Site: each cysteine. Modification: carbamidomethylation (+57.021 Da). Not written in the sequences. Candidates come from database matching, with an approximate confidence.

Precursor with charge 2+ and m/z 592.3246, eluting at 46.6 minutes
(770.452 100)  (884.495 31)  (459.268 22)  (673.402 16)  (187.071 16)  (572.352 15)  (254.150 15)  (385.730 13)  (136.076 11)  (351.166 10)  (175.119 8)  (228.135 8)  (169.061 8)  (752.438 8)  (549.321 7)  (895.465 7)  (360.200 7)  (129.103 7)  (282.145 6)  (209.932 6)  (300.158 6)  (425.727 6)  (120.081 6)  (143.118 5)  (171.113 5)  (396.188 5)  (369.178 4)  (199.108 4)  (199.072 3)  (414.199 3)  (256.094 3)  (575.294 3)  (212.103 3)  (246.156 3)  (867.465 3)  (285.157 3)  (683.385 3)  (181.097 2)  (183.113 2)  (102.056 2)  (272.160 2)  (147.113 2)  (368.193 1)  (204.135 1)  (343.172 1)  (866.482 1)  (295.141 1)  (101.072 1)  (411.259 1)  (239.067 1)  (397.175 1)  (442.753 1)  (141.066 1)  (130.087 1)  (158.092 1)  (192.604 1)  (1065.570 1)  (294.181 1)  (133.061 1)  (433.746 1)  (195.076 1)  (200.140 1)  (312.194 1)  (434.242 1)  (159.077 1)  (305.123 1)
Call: EGINPTIVNAR
Confidence in the match: 0.99
Molecular formula: C50H86N16O17 | Theoretical neutral mass: 1182.6357 Da | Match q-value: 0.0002 | Species: Clostridioides difficile | Precursor neutral mass: 1182.635 Da | Order not shown by the fragments: E1-G2
Assigned peaks:
102.056 a1
143.118 int. GI-CO
158.092 y1-NH3
159.077 a2
169.061 b2-H2O
171.113 int. GI
175.119 y1
181.097 int. PT-H2O
187.071 b2
199.108 int. PT
200.140 int. IN-CO
212.103 int. NP
228.135 int. IN
246.156 y2
272.160 a3
282.145 b3-H2O
285.157 int. GIN
294.181 int. PTI-H2O
300.158 b3
312.194 int. PTI
343.172 y3-NH3
360.200 y3
385.730 y7++
396.188 b4-H2O
397.175 b4-NH3
411.259 int. PTIV
414.199 b4
433.746 y8-H2O++
434.242 y8-NH3++
442.753 y8++
459.268 y4
572.352 y5
673.402 y6
752.438 y7-H2O
770.452 y7
866.482 y8-H2O
867.465 y8-NH3
884.495 y8

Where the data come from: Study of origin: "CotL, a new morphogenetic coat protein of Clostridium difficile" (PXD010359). The sample was obtained from Clostridioides difficile 630. Enzyme: trypsin. Instrument = Q Exactive HF; fragmentation = HCD.